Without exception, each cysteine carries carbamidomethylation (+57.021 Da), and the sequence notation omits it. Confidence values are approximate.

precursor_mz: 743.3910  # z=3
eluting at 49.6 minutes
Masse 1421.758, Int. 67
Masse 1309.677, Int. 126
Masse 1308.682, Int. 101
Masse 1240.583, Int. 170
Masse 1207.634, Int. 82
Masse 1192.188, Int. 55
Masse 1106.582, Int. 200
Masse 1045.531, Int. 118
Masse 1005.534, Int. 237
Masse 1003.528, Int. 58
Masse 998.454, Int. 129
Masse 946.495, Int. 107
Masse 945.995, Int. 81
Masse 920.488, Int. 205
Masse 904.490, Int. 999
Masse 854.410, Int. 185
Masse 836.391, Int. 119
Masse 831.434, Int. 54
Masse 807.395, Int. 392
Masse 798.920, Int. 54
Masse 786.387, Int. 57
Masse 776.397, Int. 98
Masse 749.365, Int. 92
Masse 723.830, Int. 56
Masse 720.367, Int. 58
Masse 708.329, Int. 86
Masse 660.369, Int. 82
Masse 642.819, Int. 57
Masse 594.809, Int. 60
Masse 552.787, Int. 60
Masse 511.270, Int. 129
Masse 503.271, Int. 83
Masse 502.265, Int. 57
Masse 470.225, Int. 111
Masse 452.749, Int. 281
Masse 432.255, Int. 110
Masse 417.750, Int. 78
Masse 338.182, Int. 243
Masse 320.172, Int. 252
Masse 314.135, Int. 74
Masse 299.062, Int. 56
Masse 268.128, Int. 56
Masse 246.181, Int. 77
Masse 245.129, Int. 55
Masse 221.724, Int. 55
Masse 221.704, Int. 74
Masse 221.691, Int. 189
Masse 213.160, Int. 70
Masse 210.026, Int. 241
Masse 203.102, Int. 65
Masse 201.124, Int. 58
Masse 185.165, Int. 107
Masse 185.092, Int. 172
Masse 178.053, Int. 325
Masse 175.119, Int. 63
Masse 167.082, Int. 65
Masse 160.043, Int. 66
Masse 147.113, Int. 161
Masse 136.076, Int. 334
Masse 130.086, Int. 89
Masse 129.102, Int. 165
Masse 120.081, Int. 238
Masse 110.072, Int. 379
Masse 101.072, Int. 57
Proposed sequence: SIHPDTGVITTTTPFLDREK (0.99)
Mods: none
Error: +1.2 ppm
Matched intensity: 66%
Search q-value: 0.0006
Protein: Desmocollin-1 (DSC1, Q08554)
Neutral mass: 2227.151 Da
Ion assignments:
Masse 1421.758, Int. 67 <y12>
Masse 1309.677, Int. 126 <y11 13C>
Masse 1308.682, Int. 101 <y11>
Masse 1240.583, Int. 170 <unknown>
Masse 1207.634, Int. 82 <y10>
Masse 1192.188, Int. 55 <unknown>
Masse 1106.582, Int. 200 <y9>
Masse 1045.531, Int. 118 <unknown>
Masse 1005.534, Int. 237 <y8>
Masse 1003.528, Int. 58 <b10-H2O>
Masse 998.454, Int. 129 <unknown>
Masse 946.495, Int. 107 <y17++ 13C>
Masse 945.995, Int. 81 <y17++>
Masse 920.488, Int. 205 <b9>
Masse 904.490, Int. 999 <y7>
Masse 854.410, Int. 185 <unknown>
Masse 836.391, Int. 119 <unknown>
Masse 831.434, Int. 54 <y15-NH3++>
Masse 807.395, Int. 392 <b8>
Masse 798.920, Int. 54 <unknown>
Masse 786.387, Int. 57 <unknown>
Masse 776.397, Int. 98 <unknown>
Masse 749.365, Int. 92 <unknown>
Masse 723.830, Int. 56 <unknown>
Masse 720.367, Int. 58 <unknown>
Masse 708.329, Int. 86 <b7>
Masse 660.369, Int. 82 <y5>
Masse 642.819, Int. 57 <unknown>
Masse 594.809, Int. 60 <unknown>
Masse 552.787, Int. 60 <b11-H2O++>
Masse 511.270, Int. 129 <b10++>
Masse 503.271, Int. 83 <y8++>
Masse 502.265, Int. 57 <b10-H2O++>
Masse 470.225, Int. 111 <int PDTGV>
Masse 452.749, Int. 281 <y7++>
Masse 432.255, Int. 110 <y3>
Masse 417.750, Int. 78 <unknown>
Masse 338.182, Int. 243 <b3>
Masse 320.172, Int. 252 <b3-H2O>
Masse 314.135, Int. 74 <int PDT>
Masse 299.062, Int. 56 <unknown>
Masse 268.128, Int. 56 <unknown>
Masse 246.181, Int. 77 <unknown>
Masse 245.129, Int. 55 <int PF>
Masse 221.724, Int. 55 <unknown>
Masse 221.704, Int. 74 <unknown>
Masse 221.691, Int. 189 <unknown>
Masse 213.160, Int. 70 <int VI>
Masse 210.026, Int. 241 <unknown>
Masse 203.102, Int. 65 <int TT>
Masse 201.124, Int. 58 <b2>
Masse 185.165, Int. 107 <int VI-CO>
Masse 185.092, Int. 172 <int TT-H2O>
Masse 178.053, Int. 325 <unknown>
Masse 175.119, Int. 63 <unknown>
Masse 167.082, Int. 65 <unknown>
Masse 160.043, Int. 66 <unknown>
Masse 147.113, Int. 161 <y1>
Masse 136.076, Int. 334 <unknown>
Masse 130.086, Int. 89 <y1-NH3>
Masse 129.102, Int. 165 <y1-H2O>
Masse 120.081, Int. 238 <Imm-F>
Masse 110.072, Int. 379 <Imm-H>
Masse 101.072, Int. 57 <unknown>

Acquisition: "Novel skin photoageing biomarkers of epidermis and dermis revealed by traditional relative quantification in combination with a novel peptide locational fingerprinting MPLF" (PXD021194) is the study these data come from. Species sampled: Homo sapiens. Recorded for this sample: material: skin epidermis. The proteins had been digested by trypsin. Fragmentation by HCD; spectra measured on Q Exactive.